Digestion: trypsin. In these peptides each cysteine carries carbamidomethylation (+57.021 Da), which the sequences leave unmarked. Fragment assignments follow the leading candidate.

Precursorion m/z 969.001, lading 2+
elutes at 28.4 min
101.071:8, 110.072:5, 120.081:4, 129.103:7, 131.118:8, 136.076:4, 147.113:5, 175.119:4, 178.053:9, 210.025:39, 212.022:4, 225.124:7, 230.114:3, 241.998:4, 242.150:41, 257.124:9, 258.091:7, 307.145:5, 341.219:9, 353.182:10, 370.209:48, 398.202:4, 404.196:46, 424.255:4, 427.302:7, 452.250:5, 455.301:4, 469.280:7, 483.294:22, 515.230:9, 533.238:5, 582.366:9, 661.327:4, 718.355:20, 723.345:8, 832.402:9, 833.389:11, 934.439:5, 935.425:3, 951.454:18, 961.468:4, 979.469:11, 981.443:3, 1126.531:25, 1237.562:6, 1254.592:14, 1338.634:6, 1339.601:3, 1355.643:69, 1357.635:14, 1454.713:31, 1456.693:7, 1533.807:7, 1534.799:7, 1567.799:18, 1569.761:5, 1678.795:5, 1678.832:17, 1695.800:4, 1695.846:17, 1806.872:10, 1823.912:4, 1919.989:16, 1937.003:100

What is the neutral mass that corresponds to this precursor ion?
In daltons, 1935.987, from (m/z − 1.00728) × 2.

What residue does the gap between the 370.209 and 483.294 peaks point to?
gap=113.085; residue=leucine or isoleucine (L/I); residue mass=113.084

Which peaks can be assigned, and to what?
147.113 -> y1 +K, 307.145 -> y2 +C, 404.196 -> y3 +P, 533.238 -> y4 +E, 661.327 -> y5 +K, 718.355 -> y6 +G, 832.402 -> y7 +N, 979.469 -> y8 +F, 1126.531 -> y9 +F, 1254.592 -> y10 +Q, 1355.643 -> y11 +T, 1454.713 -> y12 +V, 1567.799 -> y13 +L, 1695.846 -> y14 +Q, 1823.912 -> y15 +Q, 242.150 -> b2 +IQ, 370.209 -> b3 +Q, 483.294 -> b4 +L, 582.366 -> b5 +V, 1533.807 -> b13, 129.103 -> y1-H2O, 515.230 -> y4-H2O, 1237.562 -> y10-NH3, 1678.832 -> y14-NH3, 1806.872 -> y15-NH3, 225.124 -> b2-NH3, 353.182 -> b3-NH3, 455.301 -> a4, 1937.003 -> precursor, 230.114 -> internal TQ, 257.124 -> internal QQ, 258.091 -> internal PC, 341.219 -> internal QLV, 469.280 -> internal QQLV, 101.071 -> Imm-Q, 120.081 -> Imm-F, 1534.799 -> b13 isotope

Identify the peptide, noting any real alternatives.
1. IQQLVTQFFNGKEPCK | 99%

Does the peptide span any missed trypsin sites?
Yes; the enzyme missed 1, after K12.

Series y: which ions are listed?
y1, y2, y3, y4, y5, y6, y7, y8, y9, y10, y11, y12, y13, y14 and y15.

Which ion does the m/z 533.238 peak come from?
What appears at m/z 533.238 is y4, namely the last 4 residues (EPCK), charge 1+.